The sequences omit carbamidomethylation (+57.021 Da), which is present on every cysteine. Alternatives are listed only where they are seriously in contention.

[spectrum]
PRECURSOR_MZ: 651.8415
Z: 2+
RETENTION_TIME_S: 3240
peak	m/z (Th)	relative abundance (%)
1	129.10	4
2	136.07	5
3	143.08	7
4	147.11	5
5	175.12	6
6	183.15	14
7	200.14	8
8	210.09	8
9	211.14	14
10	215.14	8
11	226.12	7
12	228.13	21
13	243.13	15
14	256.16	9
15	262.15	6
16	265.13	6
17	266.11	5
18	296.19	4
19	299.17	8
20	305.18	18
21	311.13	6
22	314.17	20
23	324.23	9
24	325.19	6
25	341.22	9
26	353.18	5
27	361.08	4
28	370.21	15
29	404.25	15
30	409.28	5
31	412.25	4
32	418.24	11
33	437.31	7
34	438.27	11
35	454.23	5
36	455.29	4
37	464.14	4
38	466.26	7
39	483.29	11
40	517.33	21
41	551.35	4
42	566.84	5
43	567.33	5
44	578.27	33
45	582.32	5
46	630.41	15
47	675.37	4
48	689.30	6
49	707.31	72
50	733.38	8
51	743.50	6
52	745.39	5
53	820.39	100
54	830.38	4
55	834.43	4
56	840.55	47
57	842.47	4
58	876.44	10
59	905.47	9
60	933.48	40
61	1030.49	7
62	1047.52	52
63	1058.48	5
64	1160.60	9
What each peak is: 175.12 = y1, 262.15 = y2, 418.24 = y4, 578.27 = y5, 707.31 = y6, 820.39 = y7, 933.48 = y8, 1047.52 = y9, 1160.60 = y10, 143.08 = b2, 256.16 = b3, 370.21 = b4, 483.29 = b5, 689.30 = y6-H2O, 1030.49 = y9-NH3, 353.18 = b4-NH3, 466.26 = b5-NH3, 455.29 = a5, 200.14 = int. LN-CO, 215.14 = int. LE-CO, 228.13 = int. LN, 243.13 = int. LE, 299.17 = int. ALN, 341.22 = int. LNL, 412.25 = int. ALNL
Best candidate: AALNLLECGVSR
Confidence: 0.99
Other possibilities: n/a
Mods: only the fixed ones | Calculated mass: 1301.6762 Da | Matched intensity: 58% | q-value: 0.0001 | From protein: Peptidoglycan recognition protein 1 (Pglyrp1, O88593) | Protein positions: 134-145 | Taxon: Mus musculus | Measured neutral mass: 1301.668 Da

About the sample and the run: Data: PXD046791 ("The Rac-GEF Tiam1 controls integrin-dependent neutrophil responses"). The origin of the sample is Mus musculus. Sample conditions: material: neutrophils; treatment: fMLP; bait GST-Rac1-G15A; extract: GST-Rac1-G15A pull-down, high-pH reversed-phase fractions. Cleaved with trypsin. Recorded with HCD fragmentation (instrument: Orbitrap Fusion Lumos).